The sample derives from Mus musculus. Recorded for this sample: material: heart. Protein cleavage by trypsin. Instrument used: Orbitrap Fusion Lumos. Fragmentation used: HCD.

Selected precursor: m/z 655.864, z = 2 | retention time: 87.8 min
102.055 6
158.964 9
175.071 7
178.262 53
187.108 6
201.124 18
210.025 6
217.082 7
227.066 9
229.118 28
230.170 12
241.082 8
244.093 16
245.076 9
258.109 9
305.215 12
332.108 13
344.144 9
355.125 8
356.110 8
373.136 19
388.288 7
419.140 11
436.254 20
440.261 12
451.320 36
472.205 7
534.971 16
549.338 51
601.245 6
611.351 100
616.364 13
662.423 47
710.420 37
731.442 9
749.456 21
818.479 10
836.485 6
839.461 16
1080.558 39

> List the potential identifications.
(tmtpro)-MLISSEDVL (0.99)

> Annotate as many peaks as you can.
102.055 [imm E], 305.215 [intact tag], 332.108 [internal SED], 344.144 [internal EDV], 419.140 [internal SSED], 436.254 [b1], 549.338 [b2], 662.423 [b3], 731.442 [b4-H2O], 749.456 [b4], 818.479 [b5-H2O], 836.485 [b5], 1080.558 [b7]